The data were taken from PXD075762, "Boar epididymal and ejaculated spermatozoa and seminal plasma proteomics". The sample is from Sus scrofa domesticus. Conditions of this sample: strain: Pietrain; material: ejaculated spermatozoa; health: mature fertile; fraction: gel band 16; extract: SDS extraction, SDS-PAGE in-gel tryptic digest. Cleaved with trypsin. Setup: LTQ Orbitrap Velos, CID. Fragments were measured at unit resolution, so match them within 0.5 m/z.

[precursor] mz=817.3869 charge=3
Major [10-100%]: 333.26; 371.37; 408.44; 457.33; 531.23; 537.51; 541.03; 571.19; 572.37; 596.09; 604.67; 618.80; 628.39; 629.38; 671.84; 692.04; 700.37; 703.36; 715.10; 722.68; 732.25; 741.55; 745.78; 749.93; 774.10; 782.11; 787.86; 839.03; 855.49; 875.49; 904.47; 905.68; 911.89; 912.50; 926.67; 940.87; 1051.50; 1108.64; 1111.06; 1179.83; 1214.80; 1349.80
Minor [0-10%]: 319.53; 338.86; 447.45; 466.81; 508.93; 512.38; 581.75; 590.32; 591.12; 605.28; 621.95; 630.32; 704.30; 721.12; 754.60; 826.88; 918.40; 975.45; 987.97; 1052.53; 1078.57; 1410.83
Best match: DSH[Carbamidomethyl]HPASSFNVYFYGIPQGAKA (unlikely, 25%); or DSHH[Carbamidomethyl]PASSFNVYFYGIPQGAKA (unlikely, 25%); or D[Carbamidomethyl]SHHPASSFNVYFYGIPQGAKA (unlikely, 10%); or DSHHPASSFNVYFYGIPQGAK[Carbamidomethyl]A (unlikely, 5%)
Explained peaks, taking the likeliest candidate: 371.37 y(8)^2+ | 457.33 y(5)-NH3 | 512.38 b(9)^2+ | 571.19 y(6) | 618.80 b(11)^2+ | 700.37 b(12)^2+ | 741.55 y(8) | 774.10 b(13)^2+ | 787.86 y(14)^2+ or b(21)^3+ | 855.49 b(14)^2+ | 904.47 y(9) | 940.87 b(16)^2+ | 1051.50 y(10) | 1052.53 y(10) iso1 | 1214.80 y(11)